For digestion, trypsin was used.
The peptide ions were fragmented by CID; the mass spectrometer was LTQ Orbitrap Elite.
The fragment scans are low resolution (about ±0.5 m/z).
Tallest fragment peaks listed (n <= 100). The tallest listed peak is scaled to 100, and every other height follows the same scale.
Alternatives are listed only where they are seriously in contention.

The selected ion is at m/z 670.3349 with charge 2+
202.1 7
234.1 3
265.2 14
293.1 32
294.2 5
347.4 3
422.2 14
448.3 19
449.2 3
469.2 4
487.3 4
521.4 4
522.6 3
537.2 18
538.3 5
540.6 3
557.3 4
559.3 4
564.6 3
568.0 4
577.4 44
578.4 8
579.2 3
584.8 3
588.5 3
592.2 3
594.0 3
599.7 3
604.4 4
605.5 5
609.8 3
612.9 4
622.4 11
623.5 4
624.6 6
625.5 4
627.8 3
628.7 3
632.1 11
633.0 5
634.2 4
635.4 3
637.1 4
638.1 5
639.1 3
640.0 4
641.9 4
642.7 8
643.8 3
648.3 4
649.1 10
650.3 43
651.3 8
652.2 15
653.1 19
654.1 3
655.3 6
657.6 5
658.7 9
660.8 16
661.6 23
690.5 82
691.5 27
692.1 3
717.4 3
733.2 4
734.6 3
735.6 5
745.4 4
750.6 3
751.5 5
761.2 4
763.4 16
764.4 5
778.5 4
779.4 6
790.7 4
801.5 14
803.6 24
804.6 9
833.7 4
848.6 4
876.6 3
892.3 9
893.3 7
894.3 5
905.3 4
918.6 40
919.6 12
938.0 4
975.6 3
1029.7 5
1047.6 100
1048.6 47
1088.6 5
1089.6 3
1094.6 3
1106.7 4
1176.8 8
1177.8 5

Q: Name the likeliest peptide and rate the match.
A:
1) YEEDIIETISK	firm, 99%

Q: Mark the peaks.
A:
234.1,y2
265.2,a2
293.1,b2
347.4,y3
422.2,b3
448.3,y4
449.2,y4 iso1
537.2,b4
538.3,b4 iso1
577.4,y5
578.4,y5 iso1
650.3,b5
651.3,b5 iso1
661.6,prec-H2O++
690.5,y6
691.5,y6 iso1
745.4,b6-H2O
763.4,b6
764.4,b6 iso1
803.6,y7
804.6,y7 iso1
918.6,y8
919.6,y8 iso1
975.6,b8-H2O
1029.7,y9-H2O
1047.6,y9
1048.6,y9 iso1
1088.6,b9-H2O
1089.6,b9-H2O iso1
1106.7,b9
1176.8,y10
1177.8,y10 iso1

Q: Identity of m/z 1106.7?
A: m/z: 1106.7 | Ion: b9 | Description: the first 9 residues (YEEDIIETI), charge 1+

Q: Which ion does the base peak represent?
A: Ion: y9. m/z: 1047.6. Corresponds to the last 9 residues (EDIIETISK), charge 1+.

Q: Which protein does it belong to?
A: DNA translocase FtsK (KRQ00_000517, A0A9P3U0Q1), residues 715 to 725 (not unique: other genes encoding it, 2).